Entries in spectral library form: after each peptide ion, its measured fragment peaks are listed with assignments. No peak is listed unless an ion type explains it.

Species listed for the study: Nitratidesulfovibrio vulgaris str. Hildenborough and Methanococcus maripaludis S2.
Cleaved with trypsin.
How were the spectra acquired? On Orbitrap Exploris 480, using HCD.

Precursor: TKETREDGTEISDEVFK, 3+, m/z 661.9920
102.056 7 Imm-E
120.081 16 Imm-F
129.103 100 y1-H2O
130.087 9 y1-NH3
147.114 19 y1
197.129 8 y3^2+
212.140 7 b2-H2O
230.151 19 b2
294.183 30 y2
359.195 7 b3
393.252 8 y3
430.712 9 b7^2+
509.744 8 b9^2+
522.295 11 y4
565.262 8 b10-H2O^2+
574.267 23 b10^2+
622.299 5 b11-NH3^2+
628.309 12 y16^3+
630.808 9 b11^2+
637.322 8 y5
655.988 17 parent-H2O^3+
724.355 43 y6
731.842 8 b13^2+
787.350 5 b14-H2O^2+
796.361 14 b14^2+
813.389 21 y14^2+
837.439 21 y7
860.416 5 b7
868.909 18 y15-H2O^2+
869.398 13 y15-NH3^2+
877.914 91 y15^2+
941.965 6 y16^2+
966.481 12 y8
1124.550 7 y10
1147.527 14 b10
Probability correct: 99%